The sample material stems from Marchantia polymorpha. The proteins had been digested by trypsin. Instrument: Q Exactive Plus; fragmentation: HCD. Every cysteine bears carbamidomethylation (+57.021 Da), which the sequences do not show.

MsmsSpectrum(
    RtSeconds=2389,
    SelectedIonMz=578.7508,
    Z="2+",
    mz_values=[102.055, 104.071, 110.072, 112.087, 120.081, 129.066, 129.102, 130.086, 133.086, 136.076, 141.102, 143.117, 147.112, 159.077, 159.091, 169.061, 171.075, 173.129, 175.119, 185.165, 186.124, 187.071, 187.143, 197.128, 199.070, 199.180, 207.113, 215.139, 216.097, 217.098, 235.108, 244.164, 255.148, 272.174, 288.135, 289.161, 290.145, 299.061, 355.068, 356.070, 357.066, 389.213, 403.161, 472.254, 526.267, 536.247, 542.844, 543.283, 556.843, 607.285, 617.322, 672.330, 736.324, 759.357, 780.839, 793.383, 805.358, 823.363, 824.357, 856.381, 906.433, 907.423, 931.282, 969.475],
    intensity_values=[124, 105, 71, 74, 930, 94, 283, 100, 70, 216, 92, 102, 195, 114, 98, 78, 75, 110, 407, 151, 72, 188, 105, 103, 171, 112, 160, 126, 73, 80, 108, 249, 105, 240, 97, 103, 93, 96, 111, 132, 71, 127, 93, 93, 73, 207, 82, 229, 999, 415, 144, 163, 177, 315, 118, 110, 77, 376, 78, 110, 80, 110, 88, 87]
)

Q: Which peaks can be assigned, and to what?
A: y1 (175.119) | y2 (290.145) | y3 (389.213) | y4 (536.247) | y5 (607.285) | y6 (736.324) | y7 (823.363) | b2 (187.071) | y5-CH4SO (543.283) | y6-CH4SO (672.330) | y7-CH4SO (759.357) | y8-CH4SO (906.433) | b2-H2O (169.061) | b4-H2O (403.161) | a1 (102.055) | a2 (159.077) | imm(R-NH3) (112.087) | imm(F) (120.081)

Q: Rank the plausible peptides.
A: EGFSEAM[Oxidation]VDR
ID confidence: 0.99
Other candidates: -

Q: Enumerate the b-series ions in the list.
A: b2.

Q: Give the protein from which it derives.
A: TLDc domain-containing protein (AXG93_3016s1080, A0A176WER2), residues 510 to 519 (shared; other genes: 1).

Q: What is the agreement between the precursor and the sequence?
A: Referenced to the computed m/z of 578.7506, the error is +0.4 ppm.